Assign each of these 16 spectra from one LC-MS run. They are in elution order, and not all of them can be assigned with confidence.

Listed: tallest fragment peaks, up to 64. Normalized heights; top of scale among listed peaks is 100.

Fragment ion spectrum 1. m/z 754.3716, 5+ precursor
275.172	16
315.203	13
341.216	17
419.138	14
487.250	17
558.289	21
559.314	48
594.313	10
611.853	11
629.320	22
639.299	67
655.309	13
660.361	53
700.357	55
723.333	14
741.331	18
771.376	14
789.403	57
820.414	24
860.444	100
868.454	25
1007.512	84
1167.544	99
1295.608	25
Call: EDAPKAEPEQTEAAAEGKPEPPKAAEPEPAAAAGDAPK picked at isotope +2 (tentative, 60%)
Neutral mass: 3766.822 Da (M+2 peak)
Ions assigned: 315.203 (y3+); 487.250 (y5+); 558.289 (y6+); 629.320 (y7+); 639.299 (y14-NH3++); 700.357 (y8+); 723.333 (b7-H2O+); 741.331 (b7+); 868.454 (y10+)

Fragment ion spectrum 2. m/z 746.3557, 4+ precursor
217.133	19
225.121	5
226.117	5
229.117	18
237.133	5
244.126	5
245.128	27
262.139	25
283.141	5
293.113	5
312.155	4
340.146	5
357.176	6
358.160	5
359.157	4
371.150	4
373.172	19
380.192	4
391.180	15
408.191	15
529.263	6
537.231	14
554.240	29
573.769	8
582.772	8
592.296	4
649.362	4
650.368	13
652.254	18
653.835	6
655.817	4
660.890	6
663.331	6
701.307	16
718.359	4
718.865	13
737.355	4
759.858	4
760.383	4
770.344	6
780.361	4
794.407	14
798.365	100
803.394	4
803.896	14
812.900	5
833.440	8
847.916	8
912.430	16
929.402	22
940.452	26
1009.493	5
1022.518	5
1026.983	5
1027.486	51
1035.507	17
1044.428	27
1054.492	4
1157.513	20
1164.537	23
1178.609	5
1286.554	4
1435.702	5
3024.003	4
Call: VADKDHKVEGVGAETSAELDMPFYEDK picked at isotope +2 (confident, 99%)
Organism: Felis catus
Neutral mass: 2981.394 Da (M+2 peak)
Ions assigned: 217.133 (int PF-CO); 229.117 (int VE); 244.126 (y2-H2O+); 245.128 (int PF); 262.139 (y2+); 293.113 (int YE); 340.146 (int ELD-H2O); 357.176 (int VGAE); 358.160 (int ELD); 373.172 (y3-H2O+); 391.180 (y3+); 408.191 (int PFY); 529.263 (b5+); 537.231 (int PFYE); 554.240 (y4+); 652.254 (int PFYED); 653.835 (b13++); 701.307 (y5+); 718.359 (b14++); 718.865 (b14++ isotope); 780.361 (y6-H2O+); 794.407 (b7+); 798.365 (y6+); 803.394 (b16-H2O++); 803.896 (b16-NH3++); 847.916 (b17++); 912.430 (b18++); 929.402 (y7+); 1022.518 (b9+); 1044.428 (y8+); 1157.513 (y9+); 1178.609 (b11+); 1286.554 (y10+); 1435.702 (b14+)

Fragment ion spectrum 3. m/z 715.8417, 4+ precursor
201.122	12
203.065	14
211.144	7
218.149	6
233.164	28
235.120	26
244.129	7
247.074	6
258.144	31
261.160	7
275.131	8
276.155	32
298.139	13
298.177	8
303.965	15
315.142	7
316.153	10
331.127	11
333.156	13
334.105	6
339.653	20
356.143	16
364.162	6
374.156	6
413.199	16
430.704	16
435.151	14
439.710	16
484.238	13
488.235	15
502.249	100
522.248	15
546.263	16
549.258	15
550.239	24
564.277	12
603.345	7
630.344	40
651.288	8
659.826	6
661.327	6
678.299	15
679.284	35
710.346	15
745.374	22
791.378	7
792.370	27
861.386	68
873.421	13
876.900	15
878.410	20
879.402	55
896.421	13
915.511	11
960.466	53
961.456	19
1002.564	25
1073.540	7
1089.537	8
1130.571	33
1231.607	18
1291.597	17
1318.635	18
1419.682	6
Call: QGFPHEISPISDMTSTGLSQDKPEEK picked at isotope +2 (confident, 99%)
Organism: Felis catus
Neutral mass: 2859.338 Da (M+2 peak)
Ions assigned: 201.122 (int IS); 203.065 (int SD); 211.144 (int PI); 235.120 (int PH); 244.129 (int DK); 247.074 (int DM); 258.144 (y2-H2O+); 275.131 (b5-H2O++); 276.155 (y2+); 298.177 (int ISP); 315.142 (b3-H2O+); 331.127 (int SQD); 333.156 (b3+); 334.105 (int SDM); 339.653 (b6-H2O++); 356.143 (int PEE); 364.162 (int PHE); 413.199 (int PISD); 435.151 (int SDMT); 439.710 (b8-H2O++); 484.238 (y4-H2O+); 488.235 (b9-H2O++); 502.249 (y4+); 549.258 (b5-H2O+); 550.239 (b5-NH3+); 564.277 (int PHEIS); 630.344 (y5+); 659.826 (y12++); 661.327 (int PHEISP); 678.299 (b6-H2O+); 679.284 (b6-NH3+); 710.346 (y13++); 745.374 (y6+); 791.378 (b7-H2O+); 792.370 (b7-NH3+); 873.421 (y7+); 876.900 (y16++); 878.410 (b8-H2O+); 879.402 (b8-NH3+); 896.421 (b8+); 960.466 (y8+); 1073.540 (y9+); 1089.537 (b10-NH3+); 1130.571 (y10+); 1231.607 (y11+); 1291.597 (b12-NH3+); 1318.635 (y12+); 1419.682 (y13+)

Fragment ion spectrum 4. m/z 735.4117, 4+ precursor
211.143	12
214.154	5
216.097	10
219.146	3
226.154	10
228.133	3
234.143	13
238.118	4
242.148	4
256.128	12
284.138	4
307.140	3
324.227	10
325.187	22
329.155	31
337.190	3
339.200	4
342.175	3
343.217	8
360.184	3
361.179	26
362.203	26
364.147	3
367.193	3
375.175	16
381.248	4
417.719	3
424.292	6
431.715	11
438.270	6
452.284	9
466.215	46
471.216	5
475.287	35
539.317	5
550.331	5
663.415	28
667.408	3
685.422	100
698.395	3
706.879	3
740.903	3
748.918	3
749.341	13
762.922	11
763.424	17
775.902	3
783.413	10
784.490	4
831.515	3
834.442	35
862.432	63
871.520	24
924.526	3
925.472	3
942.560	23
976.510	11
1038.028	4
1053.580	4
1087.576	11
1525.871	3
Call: RGDHPWIPKPVQIPASSQASVPILGASK picked at isotope +2 (confident, 99%)
Organism: Felis catus
Neutral mass: 2937.618 Da (M+2 peak)
Ions assigned: 211.143 (int IP); 214.154 (int QI-CO); 216.097 (int SQ); 226.154 (int PK); 228.133 (int VQ); 234.143 (y2+); 238.118 (int PAS-H2O); 242.148 (int QI); 256.128 (int PAS); 284.138 (int PW); 324.227 (int PIL); 325.187 (int PVQ); 329.155 (b3+); 339.200 (int QIP); 343.217 (y7++); 362.203 (y4+); 375.175 (b6++); 381.248 (int PILG); 431.715 (b7++); 438.270 (int PVQI); 452.284 (int PILGA); 466.215 (b4+); 471.216 (int PASSQ); 475.287 (y5+); 539.317 (int PILGAS); 550.331 (int PKPVQ); 663.415 (int PKPVQI); 667.408 (y7-H2O+); 685.422 (y7+); 706.879 (y15++); 749.341 (b6+); 762.922 (b13++); 763.424 (y16++); 784.490 (y8+); 862.432 (b7+); 871.520 (y9+); 925.472 (b17-NH3++); 942.560 (y10+); 1053.580 (y11-NH3+); 1087.576 (b9+); 1525.871 (y16+)

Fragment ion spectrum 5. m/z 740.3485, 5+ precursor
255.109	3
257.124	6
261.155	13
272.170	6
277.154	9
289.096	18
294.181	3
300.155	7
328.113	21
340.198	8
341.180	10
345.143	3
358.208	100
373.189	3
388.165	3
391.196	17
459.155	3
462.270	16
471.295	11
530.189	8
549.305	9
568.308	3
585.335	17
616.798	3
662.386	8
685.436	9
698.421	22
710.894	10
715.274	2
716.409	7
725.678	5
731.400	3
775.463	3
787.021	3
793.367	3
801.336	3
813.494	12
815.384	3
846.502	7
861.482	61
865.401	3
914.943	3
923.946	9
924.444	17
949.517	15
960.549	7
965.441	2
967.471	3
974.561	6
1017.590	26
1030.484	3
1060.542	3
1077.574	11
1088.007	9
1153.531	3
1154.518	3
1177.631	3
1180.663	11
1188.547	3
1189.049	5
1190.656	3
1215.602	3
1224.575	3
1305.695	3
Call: IMQQ(+0.98)MSDHRYDKLTVPDDMAANC(+57.02)IYLNIPNK picked at isotope +2 (leaning, 65%); else IMQQMSDHRYDKLTVPDDMAAN(+0.98)C(+57.02)IYLNIPNK picked at isotope +2 (doubtful, 10%); else IMQ(+0.98)QMSDHRYDKLTVPDDMAANC(+57.02)IYLNIPNK picked at isotope +2 (doubtful, 5%); else IMQQMSDHRYDKLTVPDDMAANC(+57.02)IYLNIPNK picked at isotope +3 (doubtful, 5%)
Organism: Felis catus
Neutral mass: 3696.706 Da (M+2 peak)
Ions assigned (first sequence): 257.124 (int AAN); 261.155 (y2+); 277.154 (int IY); 328.113 (int PDD); 340.198 (y3-H2O+); 341.180 (y3-NH3+); 358.208 (y3+); 373.189 (b3+); 388.165 (int NC(+57.02)I); 391.196 (int YLN); 459.155 (int PDDM); 471.295 (y4+); 530.189 (int PDDMA); 568.308 (y5-NH3+); 585.335 (y5+); 698.421 (y6+); 725.678 (b18+++); 815.384 (b13-H2O++); 861.482 (y7+); 924.444 (b15++); 974.561 (y8+); 1030.484 (b17++); 1088.007 (b18++); 1153.531 (b19++); 1189.049 (b20++); 1224.575 (b21++)

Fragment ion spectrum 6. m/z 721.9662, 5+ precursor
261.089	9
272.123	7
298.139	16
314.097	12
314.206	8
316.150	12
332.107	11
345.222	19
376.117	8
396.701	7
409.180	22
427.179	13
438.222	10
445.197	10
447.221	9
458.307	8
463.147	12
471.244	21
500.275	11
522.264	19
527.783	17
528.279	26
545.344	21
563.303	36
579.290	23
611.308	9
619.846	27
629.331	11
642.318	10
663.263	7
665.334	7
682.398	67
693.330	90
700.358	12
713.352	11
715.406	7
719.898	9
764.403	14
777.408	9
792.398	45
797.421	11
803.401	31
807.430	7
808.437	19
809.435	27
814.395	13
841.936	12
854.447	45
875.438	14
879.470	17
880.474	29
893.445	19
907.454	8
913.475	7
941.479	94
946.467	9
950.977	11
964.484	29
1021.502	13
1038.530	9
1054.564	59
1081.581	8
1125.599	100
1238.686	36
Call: HVGDLGNVTAGKDGVANVSMEDSLIALSGDHSIIGR picked at isotope +1 (confident, 98%)
Neutral mass: 3604.795 Da (M+1 peak)
Ions assigned: 261.089 (int ME); 272.123 (int VGD); 298.139 (int DSL-H2O); 314.097 (int EDS-H2O); 314.206 (int SLI); 316.150 (int DSL); 332.107 (int EDS); 345.222 (y3+); 376.117 (int MED); 396.701 (b8++); 409.180 (b4+); 438.222 (b9-H2O++); 447.221 (b9++); 458.307 (y4+); 463.147 (int SMED); 471.244 (y9++); 522.264 (b5+); 527.783 (y10++); 545.344 (y5+); 563.303 (y11++); 579.290 (b6+); 619.846 (y12++); 665.334 (a7+); 682.398 (y6+); 693.330 (b7+); 719.898 (y14++); 764.403 (a8+); 777.408 (y15++); 792.398 (b8+); 797.421 (y7+); 803.401 (b17++); 841.936 (y16++); 854.447 (y8+); 875.438 (b9-H2O+); 893.445 (b9+); 907.454 (y17++); 941.479 (y9+); 946.467 (b10-H2O+); 950.977 (y18++); 964.484 (b10+); 1021.502 (b11+); 1054.564 (y10+); 1125.599 (y11+); 1238.686 (y12+)

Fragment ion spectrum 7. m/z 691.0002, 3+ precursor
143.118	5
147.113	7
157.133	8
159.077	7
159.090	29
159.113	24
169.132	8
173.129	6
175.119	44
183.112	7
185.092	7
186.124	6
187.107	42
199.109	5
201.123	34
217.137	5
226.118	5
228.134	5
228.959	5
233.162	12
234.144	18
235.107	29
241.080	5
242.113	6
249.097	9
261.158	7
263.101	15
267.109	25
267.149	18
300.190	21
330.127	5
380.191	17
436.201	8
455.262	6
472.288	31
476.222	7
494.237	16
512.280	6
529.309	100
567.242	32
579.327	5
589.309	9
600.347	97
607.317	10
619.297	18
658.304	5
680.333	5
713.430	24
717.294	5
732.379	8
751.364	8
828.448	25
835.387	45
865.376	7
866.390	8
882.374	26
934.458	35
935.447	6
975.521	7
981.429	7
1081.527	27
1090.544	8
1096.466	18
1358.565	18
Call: EHINLGCDVDFDIAGPSIR (confident, 99%)
Mass error: -2.5 ppm
Organism: Felis catus
Neutral mass: 2069.979 Da
Ions assigned: 173.129 (int SI-CO); 175.119 (y1+); 183.112 (int SI-H2O); 185.092 (int PS); 201.123 (int SI); 226.118 (int AGP); 228.134 (y4-NH3++); 235.107 (int DF-CO); 242.113 (int GPS); 249.097 (b2-H2O+); 263.101 (int DF); 267.109 (b2+); 330.127 (int DVD); 380.191 (b3+); 455.262 (y4-NH3+); 472.288 (y4+); 476.222 (b4-H2O+); 494.237 (b4+); 512.280 (y5-NH3+); 529.309 (y5+); 579.327 (a5+); 589.309 (b5-H2O+); 600.347 (y6+); 607.317 (b5+); 713.430 (y7+); 828.448 (y8+); 882.374 (b8+); 975.521 (y9+); 981.429 (b9+); 1090.544 (y10+); 1096.466 (b10+); 1358.565 (b12+)

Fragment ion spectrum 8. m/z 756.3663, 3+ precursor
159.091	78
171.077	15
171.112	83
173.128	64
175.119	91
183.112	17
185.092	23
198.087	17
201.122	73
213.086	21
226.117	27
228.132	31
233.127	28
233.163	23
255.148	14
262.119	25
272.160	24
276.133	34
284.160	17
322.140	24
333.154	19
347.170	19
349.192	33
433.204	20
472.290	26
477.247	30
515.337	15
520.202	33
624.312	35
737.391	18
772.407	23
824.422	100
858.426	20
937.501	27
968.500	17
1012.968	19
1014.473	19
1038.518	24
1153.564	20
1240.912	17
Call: AVTGYTDPYSGDTISLFQAMK picked at isotope +2 (fairly confident, 90%)
Organism: Felis catus
Neutral mass: 2266.077 Da (M+2 peak)
Ions assigned: 171.112 (b2+); 272.160 (b3+); 322.140 (int TGY); 347.170 (int FQA); 349.192 (y3+); 477.247 (y4+); 520.202 (int PYSGD); 624.312 (y5+); 737.391 (y6+); 824.422 (y7+); 937.501 (y8+); 1153.564 (y10+)

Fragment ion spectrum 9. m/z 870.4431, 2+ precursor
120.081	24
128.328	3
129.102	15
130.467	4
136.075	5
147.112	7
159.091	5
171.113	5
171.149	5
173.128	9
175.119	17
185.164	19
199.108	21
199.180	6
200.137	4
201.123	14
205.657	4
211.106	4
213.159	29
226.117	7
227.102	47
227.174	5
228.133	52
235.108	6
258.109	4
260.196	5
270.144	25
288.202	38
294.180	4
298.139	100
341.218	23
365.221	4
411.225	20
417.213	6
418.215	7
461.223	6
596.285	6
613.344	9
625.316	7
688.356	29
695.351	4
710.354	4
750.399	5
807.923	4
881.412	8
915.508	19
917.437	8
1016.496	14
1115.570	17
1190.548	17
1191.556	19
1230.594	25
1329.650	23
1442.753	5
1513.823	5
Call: (+26.02)-EAALVDVVNDGVEDLR (fairly confident, 90%)
Mass error: -1.2 ppm
Organism: Felis catus
Neutral mass: 1738.872 Da
Ions assigned: 175.119 (y1+); 185.164 (int LV-CO); 199.108 (a2+); 213.159 (int LV); 227.102 (b2+); 270.144 (a3+); 288.202 (y2+); 298.139 (b3+); 411.225 (b4+); 625.316 (b6+); 688.356 (y6+); 917.437 (y8+); 1016.496 (y9+); 1115.570 (y10+); 1230.594 (y11+); 1329.650 (y12+); 1442.753 (y13+)

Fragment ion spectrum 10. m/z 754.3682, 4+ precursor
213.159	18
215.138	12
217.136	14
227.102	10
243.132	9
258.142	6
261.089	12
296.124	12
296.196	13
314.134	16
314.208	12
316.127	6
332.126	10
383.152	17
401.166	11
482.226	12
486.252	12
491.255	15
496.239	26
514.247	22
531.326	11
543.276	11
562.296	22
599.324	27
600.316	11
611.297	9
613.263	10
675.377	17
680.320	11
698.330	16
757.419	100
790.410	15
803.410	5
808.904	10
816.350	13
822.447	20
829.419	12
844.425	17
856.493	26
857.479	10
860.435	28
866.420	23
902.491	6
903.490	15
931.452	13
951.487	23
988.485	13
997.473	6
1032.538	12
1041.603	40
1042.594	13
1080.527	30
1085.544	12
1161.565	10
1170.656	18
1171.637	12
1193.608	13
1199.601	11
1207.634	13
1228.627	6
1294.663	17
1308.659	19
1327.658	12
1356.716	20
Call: SPESLPSPAMESIAMEWEGKVPELKDR picked at isotope +1 (confident, 98%)
Organism: Felis catus
Neutral mass: 3013.444 Da (M+1 peak)
Ions assigned: 215.138 (int EL-CO); 227.102 (int PE); 243.132 (int EL); 261.089 (int ME); 296.124 (b3-H2O+); 314.134 (b3+); 316.127 (int EW); 332.126 (int AME); 383.152 (b4-H2O+); 401.166 (b4+); 486.252 (a5+); 496.239 (b5-H2O+); 514.247 (b5+); 531.326 (y4+); 611.297 (b6+); 613.263 (int PSPAME); 680.320 (b7-H2O+); 698.330 (b7+); 757.419 (y6+); 808.904 (y13++); 844.425 (y14++); 856.493 (y7+); 866.420 (b9+); 997.473 (b10+); 1041.603 (y9+); 1170.656 (y10+); 1356.716 (y11+)

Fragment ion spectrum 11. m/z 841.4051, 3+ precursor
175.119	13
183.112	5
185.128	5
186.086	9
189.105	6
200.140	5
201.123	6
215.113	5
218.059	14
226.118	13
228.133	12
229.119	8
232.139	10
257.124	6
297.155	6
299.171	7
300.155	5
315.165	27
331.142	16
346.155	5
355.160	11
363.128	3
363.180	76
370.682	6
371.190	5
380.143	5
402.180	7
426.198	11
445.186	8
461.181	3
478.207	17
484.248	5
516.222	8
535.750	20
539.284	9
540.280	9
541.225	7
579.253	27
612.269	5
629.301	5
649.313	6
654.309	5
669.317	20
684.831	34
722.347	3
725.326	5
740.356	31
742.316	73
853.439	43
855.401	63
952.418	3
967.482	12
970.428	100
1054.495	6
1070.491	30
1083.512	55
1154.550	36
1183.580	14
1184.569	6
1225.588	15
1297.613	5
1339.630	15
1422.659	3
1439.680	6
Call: KADPQEAINCLNAAIDIYTDMGR (confident, 99%)
Mass error: -0.3 ppm
Organism: Felis catus
Neutral mass: 2521.193 Da
Ions assigned: 175.119 (y1+); 183.112 (b2-NH3+); 185.128 (int AI); 186.086 (int NA); 200.140 (b2+); 201.123 (int ID-CO); 215.113 (y2-NH3+); 218.059 (int NC); 226.118 (int PQ); 228.133 (int IN); 229.119 (int ID); 232.139 (y2+); 257.124 (int NAA); 297.155 (b3-H2O+); 299.171 (int AIN); 300.155 (int AID); 315.165 (b3+); 331.142 (int INC); 346.155 (y3-NH3+); 355.160 (int PQE); 363.180 (y3+); 370.682 (b7++); 371.190 (int AAID); 380.143 (int YTD); 402.180 (int AINC); 426.198 (int PQEA); 445.186 (int NCLN); 461.181 (y4-NH3+); 478.207 (y4+); 484.248 (b9++); 535.750 (b10++); 539.284 (int PQEAI); 540.280 (b5+); 579.253 (y5+); 649.313 (b12++); 669.317 (b6+); 684.831 (b13++); 722.347 (b7-H2O+); 740.356 (b7+); 742.316 (y6+); 853.439 (b8+); 855.401 (y7+); 952.418 (y8-H2O+); 967.482 (b9+); 970.428 (y8+); 1070.491 (b10+); 1083.512 (y9+); 1154.550 (y10+); 1183.580 (b11+); 1225.588 (y11+); 1297.613 (b12+); 1339.630 (y12+); 1422.659 (b14-NH3+); 1439.680 (b14+)

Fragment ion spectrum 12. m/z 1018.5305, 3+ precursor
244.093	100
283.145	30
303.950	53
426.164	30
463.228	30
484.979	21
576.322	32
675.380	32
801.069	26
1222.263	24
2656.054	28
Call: DAGLKKEDITMWEVNEAFSLVVLANMK picked at isotope +2 (tentative, 55%); else DAGLKKEDITMWEVN(+0.98)EAFSLVVLANMK picked at isotope +1 (doubtful, 5%)
Neutral mass: 3052.570 Da (M+2 peak)
Ions assigned (first sequence): 244.093 (b3+); 463.228 (y4+); 576.322 (y5+); 675.380 (y6+)

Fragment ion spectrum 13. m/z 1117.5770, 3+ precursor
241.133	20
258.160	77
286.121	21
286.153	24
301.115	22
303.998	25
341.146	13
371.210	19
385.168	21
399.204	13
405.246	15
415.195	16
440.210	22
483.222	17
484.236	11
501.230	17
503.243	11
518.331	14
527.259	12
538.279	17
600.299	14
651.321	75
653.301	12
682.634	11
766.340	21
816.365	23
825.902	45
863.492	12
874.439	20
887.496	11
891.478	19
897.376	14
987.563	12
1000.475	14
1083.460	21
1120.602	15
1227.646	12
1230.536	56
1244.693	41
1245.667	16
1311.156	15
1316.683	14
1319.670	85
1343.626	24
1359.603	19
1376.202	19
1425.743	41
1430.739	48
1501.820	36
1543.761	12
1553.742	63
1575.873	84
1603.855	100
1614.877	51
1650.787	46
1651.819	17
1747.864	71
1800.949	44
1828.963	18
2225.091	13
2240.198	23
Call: N(+0.98)GQSLVLPC(+57.02)RPPLGLPPPIIFWMDNSFQR (leaning, 70%); else NGQ(+0.98)SLVLPC(+57.02)RPPLGLPPPIIFWMDNSFQR (doubtful, 10%)
Organism: Felis catus
Neutral mass: 3349.709 Da
Ions assigned (first sequence): 286.153 (y2-NH3+); 301.115 (b3+); 405.246 (int LPPP); 483.222 (b5-H2O+); 501.230 (b5+); 518.331 (int PPPII); 600.299 (b6+); 651.321 (y5+); 766.340 (y6+); 825.902 (y13++); 874.439 (y14++); 897.376 (y7+); 1083.460 (y8+); 1230.536 (y9+); 1311.156 (y22-NH3++); 1319.670 (y22++); 1343.626 (y10+); 1376.202 (y23++); 1425.743 (y24++); 1553.742 (y12+); 1603.855 (b15+); 1650.787 (y13+); 1747.864 (y14+)

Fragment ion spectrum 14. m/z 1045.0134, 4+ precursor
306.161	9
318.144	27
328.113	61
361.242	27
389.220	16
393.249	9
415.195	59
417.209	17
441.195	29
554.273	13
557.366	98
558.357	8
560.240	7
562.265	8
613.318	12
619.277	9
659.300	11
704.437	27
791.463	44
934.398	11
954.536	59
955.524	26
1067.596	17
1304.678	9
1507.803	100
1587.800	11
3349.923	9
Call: DIWFGTPEGEFVSMGIISDGNPYGVPDDLLYSFPVTIK picked at isotope +1 (leaning, 80%); else DIWFGTPEGEFVSMGIISDGN(+0.98)PYGVPDDLLYSFPVTIK (doubtful, 10%)
Organism: Felis catus
Neutral mass: 4176.024 Da (M+1 peak)
Ions assigned (first sequence): 318.144 (int PYG); 328.113 (int PDD); 361.242 (y3+); 415.195 (b3+); 417.209 (int PYGV); 441.195 (int PDDL); 557.366 (y5+); 562.265 (b4+); 619.277 (b5+); 659.300 (int PEGEFV); 704.437 (y6+); 791.463 (y7+); 954.536 (y8+); 1067.596 (y9+); 1507.803 (y13+)

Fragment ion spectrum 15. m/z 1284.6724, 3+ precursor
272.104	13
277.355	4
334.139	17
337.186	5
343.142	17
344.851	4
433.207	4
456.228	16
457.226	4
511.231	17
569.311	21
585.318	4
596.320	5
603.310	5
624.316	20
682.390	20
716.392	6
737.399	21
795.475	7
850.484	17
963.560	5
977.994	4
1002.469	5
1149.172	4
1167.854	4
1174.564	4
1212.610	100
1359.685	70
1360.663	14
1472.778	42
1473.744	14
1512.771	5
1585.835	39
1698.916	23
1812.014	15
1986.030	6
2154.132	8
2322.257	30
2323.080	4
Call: FADVLGLEEEALGSVPAPACALLLLFPLTAQHENFR (fairly confident, 90%)
Mass error: -0.4 ppm
Organism: Felis catus
Neutral mass: 3850.995 Da
Ions assigned: 272.104 (int PAC); 334.139 (b3+); 337.186 (int PAPA); 343.142 (int APAC); 433.207 (b4+); 456.228 (int PACAL); 511.231 (int PAPACA); 569.311 (int PACALL); 603.310 (b6+); 716.392 (b7+); 1002.469 (y8+); 1174.564 (b11+); 1212.610 (y10+); 1359.685 (y11+); 1472.778 (y12+); 1512.771 (b15-H2O+); 1585.835 (y13+); 1698.916 (y14+); 1812.014 (y15+); 1986.030 (y17+); 2154.132 (y19+); 2322.257 (y21+)

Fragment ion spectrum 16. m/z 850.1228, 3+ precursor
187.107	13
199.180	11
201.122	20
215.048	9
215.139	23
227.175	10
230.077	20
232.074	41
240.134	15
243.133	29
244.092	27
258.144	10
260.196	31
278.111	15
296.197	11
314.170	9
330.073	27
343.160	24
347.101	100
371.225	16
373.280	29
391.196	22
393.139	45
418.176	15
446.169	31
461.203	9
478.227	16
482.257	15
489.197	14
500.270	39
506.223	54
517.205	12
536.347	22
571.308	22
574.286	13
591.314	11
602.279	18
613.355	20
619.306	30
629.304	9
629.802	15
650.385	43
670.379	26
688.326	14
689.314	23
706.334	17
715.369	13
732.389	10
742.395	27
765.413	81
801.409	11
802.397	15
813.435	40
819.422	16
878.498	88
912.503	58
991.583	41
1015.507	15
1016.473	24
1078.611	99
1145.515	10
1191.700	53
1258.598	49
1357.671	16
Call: IEKELEAVCQDVLSLLDNYLIK (confident, 99%)
Mass error: -1.6 ppm
Organism: Felis catus
Neutral mass: 2547.347 Da
Ions assigned: 199.180 (int LL-CO); 201.122 (int LS); 215.139 (a2+); 227.175 (int LL); 230.077 (int DN); 232.074 (int CQ); 240.134 (int EK-H2O); 243.133 (b2+); 244.092 (int QD); 258.144 (int EK); 260.196 (y2+); 278.111 (int NY); 314.170 (int LEA); 343.160 (int QDV); 347.101 (int CQD); 371.225 (b3+); 373.280 (y3+); 391.196 (int NYL); 393.139 (int DNY); 446.169 (int VCQD); 482.257 (b4-H2O+); 500.270 (b4+); 506.223 (int LDNY); 536.347 (y4+); 613.355 (b5+); 629.802 (b11++); 650.385 (y5+); 742.395 (b6+); 765.413 (y6+); 813.435 (b7+); 878.498 (y7+); 912.503 (b8+); 991.583 (y8+); 1015.507 (b9+); 1078.611 (y9+); 1191.700 (y10+); 1258.598 (b11+); 1357.671 (b12+)

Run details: Organism of origin: Felis catus. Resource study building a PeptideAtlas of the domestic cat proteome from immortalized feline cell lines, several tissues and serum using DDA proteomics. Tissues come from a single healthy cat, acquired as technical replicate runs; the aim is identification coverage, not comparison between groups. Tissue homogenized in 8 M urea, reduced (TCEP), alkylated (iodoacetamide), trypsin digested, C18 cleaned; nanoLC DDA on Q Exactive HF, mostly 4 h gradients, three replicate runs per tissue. Experimental condition: material: brain tissue; health: healthy. Cleavage enzyme: trypsin. MS/MS on Q Exactive HF, fragmentation by HCD.